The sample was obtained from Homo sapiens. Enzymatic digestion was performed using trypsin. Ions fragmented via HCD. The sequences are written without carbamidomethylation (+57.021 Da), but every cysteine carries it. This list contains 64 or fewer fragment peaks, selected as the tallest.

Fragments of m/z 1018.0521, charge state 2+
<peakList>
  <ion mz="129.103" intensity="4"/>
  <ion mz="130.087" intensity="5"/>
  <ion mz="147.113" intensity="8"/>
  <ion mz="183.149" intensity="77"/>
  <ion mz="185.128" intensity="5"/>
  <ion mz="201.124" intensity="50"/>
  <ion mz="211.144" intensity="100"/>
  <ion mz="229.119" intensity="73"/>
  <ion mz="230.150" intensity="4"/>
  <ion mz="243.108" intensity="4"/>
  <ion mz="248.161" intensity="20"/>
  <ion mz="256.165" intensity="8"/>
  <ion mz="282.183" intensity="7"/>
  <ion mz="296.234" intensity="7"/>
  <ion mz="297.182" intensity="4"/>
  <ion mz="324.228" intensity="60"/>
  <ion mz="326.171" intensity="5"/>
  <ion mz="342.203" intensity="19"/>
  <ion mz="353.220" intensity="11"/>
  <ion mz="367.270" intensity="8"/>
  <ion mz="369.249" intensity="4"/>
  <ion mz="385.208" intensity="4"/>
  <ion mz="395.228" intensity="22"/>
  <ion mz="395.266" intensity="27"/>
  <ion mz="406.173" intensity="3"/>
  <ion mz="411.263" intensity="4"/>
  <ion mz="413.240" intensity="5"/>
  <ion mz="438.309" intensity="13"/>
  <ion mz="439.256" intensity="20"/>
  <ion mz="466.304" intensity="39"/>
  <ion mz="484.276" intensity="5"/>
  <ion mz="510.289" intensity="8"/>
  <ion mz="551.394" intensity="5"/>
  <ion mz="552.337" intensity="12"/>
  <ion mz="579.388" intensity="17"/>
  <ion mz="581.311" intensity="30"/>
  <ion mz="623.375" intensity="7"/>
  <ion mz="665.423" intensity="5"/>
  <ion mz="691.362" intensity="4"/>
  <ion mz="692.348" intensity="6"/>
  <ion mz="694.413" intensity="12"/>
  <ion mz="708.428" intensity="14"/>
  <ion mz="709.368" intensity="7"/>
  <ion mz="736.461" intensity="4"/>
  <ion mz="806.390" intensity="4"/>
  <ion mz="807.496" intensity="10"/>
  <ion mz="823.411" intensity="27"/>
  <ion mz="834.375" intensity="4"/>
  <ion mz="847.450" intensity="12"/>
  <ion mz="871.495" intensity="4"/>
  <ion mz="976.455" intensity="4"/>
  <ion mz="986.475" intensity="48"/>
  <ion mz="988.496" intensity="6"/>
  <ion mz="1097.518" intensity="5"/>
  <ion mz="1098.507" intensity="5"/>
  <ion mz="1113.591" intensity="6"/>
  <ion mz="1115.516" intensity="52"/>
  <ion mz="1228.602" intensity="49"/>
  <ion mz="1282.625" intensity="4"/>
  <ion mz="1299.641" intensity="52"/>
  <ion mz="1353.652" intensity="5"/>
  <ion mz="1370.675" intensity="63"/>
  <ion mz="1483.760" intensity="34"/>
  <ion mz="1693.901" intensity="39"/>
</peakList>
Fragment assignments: y1 147.113, y2 248.161, y3 395.228, y4 581.311, y5 709.368, y6 823.411, y7 986.475, y8 1115.516, y9 1228.602, y10 1299.641, y11 1370.675, y12 1483.760, y14 1693.901, y14(2+) 847.450, b2 229.119, b3 342.203, b4 439.256, b5 552.337, b6 665.423, b7 736.461, b8 807.496, y1-18 129.103, y1-17 130.087, y2-18 230.150, y5-18 691.362, y5-17 692.348, y6-17 806.390, y11-17 1353.652, a2 201.124, a4 411.263, internal IP-28 183.149, internal IA 185.128, internal IP 211.144, internal NQ 243.108, internal IAA 256.165, internal LIP 324.228, internal IIAA 369.249, internal AALE 385.208, internal PIIA 395.266, internal YNQ 406.173, internal PIIAA 466.304, internal PIIAAL 579.388
Sequence: DLIPIIAALEYNQWFTK
How sure: firm
Molecular formula: C98H147N21O26; Monoisotopic mass: 2034.0826 Da; Explained intensity: 88%; Bond coverage: 15 of 16; From protein: F-actin-uncapping protein LRRC16A (CARMIL1, Q5VZK9); Location: 206-222; Protein's organism: Homo sapiens